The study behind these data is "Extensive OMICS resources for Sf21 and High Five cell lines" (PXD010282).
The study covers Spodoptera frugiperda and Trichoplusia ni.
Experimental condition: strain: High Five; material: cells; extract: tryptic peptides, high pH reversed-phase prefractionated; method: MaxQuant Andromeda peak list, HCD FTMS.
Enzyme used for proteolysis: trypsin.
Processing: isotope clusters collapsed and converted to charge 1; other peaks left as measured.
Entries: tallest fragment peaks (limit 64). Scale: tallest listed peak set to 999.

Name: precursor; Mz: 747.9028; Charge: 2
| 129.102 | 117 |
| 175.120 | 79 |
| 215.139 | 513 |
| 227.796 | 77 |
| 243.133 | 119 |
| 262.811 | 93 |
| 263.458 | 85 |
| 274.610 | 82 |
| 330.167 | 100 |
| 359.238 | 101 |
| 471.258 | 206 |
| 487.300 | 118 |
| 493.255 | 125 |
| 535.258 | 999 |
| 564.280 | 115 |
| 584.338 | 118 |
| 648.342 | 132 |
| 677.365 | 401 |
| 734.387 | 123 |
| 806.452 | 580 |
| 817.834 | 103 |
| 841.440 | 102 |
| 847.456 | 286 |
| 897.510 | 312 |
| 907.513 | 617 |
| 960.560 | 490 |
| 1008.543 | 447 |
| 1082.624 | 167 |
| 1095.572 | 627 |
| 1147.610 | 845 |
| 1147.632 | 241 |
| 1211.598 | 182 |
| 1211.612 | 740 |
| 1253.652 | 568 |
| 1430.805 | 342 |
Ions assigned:
- 535.258: y(5)+
- 648.342: y(6)+ +L
- 493.255: y(9)++ +SHI
- 1211.612: y(11)+ +PE
- 734.387: b(7)+
- 960.560: b(9)+ +IL
- 129.102: y(1)-H2O+
- 471.258: y(5)-CH4SO+
- 1147.610: y(11)-CH4SO+
- 564.280: internal-PESHI
- 677.365: internal-PESHIL
Top candidate: LGLPESHILPGSM(+15.99)K, 0.90
Modifications: oxidation on M13 | Molecular formula: C66H111N17O20S | Mass error: -0.1 ppm | Explained intensity: 41% | Bonds covered: 5 of 13 | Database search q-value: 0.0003 | Observed mass: 1493.791 Da | Order not shown by the fragments: L1-L3, P4-E5, S6-H7, P10-K14